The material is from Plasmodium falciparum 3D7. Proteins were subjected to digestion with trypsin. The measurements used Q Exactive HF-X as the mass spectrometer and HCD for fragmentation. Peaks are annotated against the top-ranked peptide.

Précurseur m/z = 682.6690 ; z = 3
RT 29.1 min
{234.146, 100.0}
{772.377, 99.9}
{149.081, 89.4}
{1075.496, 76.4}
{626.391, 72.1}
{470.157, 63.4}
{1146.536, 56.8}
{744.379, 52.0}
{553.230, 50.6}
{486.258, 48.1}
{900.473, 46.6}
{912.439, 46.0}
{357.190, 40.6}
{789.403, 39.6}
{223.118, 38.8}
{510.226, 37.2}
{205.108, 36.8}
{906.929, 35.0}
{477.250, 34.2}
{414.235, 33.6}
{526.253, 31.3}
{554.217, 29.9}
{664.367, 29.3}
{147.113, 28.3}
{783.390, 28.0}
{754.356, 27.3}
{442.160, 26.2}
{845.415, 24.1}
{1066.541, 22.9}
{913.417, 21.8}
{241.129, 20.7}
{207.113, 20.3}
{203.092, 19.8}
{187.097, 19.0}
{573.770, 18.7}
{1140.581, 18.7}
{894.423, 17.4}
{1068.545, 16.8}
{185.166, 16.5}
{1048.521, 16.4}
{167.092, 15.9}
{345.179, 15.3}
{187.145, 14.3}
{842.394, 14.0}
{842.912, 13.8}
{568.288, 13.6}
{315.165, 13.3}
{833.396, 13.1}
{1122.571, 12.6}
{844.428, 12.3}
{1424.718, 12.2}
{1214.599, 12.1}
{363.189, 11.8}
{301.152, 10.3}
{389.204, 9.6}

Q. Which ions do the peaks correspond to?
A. y(1) at 147.113 | y(2) at 234.146 | y(3) at 363.189 | y(4) at 526.253 | y(6) at 783.390 | y(7) at 912.439 | y(8) at 1075.496 | y(9) at 1146.536 | y(9) 2+ at 573.770 | y(15) 2+ at 845.415 | b(3) at 357.190 | b(6) at 568.288 | b(8) at 772.377 | b(9) at 900.473 | b(10) 2+ at 486.258 | b(16) 2+ at 906.929 | y(3)-H2O at 345.179 | y(7)-H2O at 894.423 | b(10)-H2O 2+ at 477.250 | a(8) at 744.379

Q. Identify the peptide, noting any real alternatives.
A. EARPGGGFKAYEEKYESK
Confidence: confident, 99%

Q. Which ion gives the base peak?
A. The peak at m/z 234.146 is y(2): the last 2 residues (SK), charge 1+.

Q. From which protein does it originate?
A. Knob-associated histidine-rich protein (P13817), residues 144 to 161 (other genes whose proteins hold it: 2).

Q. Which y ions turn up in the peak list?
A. y1, y2, y3, y4, y6, y7, y8, y9 and y15.

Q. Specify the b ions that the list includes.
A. b3, b6, b8, b9, b10 and b16.